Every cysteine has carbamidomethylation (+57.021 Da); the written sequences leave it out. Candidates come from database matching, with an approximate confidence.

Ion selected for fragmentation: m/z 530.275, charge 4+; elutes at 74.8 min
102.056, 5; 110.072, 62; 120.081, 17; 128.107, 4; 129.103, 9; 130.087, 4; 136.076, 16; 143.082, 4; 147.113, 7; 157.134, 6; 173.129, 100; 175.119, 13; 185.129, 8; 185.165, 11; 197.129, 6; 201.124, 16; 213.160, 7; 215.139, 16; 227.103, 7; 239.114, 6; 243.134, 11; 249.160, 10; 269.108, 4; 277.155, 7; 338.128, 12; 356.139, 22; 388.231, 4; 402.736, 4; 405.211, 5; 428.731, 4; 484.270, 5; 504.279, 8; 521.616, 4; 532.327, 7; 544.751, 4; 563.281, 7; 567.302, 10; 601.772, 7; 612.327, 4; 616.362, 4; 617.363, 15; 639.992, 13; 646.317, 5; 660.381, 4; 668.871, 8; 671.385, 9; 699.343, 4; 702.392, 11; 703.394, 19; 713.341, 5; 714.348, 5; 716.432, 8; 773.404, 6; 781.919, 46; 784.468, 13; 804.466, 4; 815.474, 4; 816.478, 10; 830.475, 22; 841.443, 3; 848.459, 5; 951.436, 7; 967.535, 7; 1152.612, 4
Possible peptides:
- SLSMHPELANAHNVIVTER (very strong, 99%)
Modified residues: none
Chemical formula: C90H148N28O29S
Calculated mass: 2117.0688 Da
Explained intensity: 67%
Cleavages seen: 13 of 18
Matched peaks: 102.056 immonium E, 110.072 immonium H, 157.134 internal-LA-CO, 173.129 a(2), 175.119 y(1), 185.129 internal-LA, 185.165 internal-VI-CO, 201.124 b(2), 213.160 internal-VI, 215.139 internal-EL-CO, 227.103 internal-PE, 243.134 internal-EL, 269.108 internal-MH, 338.128 internal-SMH-H2O, 356.139 internal-SMH, 405.211 y(3), 484.270 y(8)^2, 504.279 y(4), 521.616 y(14)^3, 567.302 y(15)^3, 612.327 y(11)^2, 617.363 y(5), 639.992 y(17)^3, 668.871 y(12)^2, 716.432 y(6), 773.404 y(14)-NH3^2, 781.919 y(14)^2, 830.475 y(7), 841.443 y(15)-H2O^2, 967.535 y(8), 1152.612 y(10)

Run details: The sample analysed here came from Homo sapiens. Peptides were fragmented with HCD.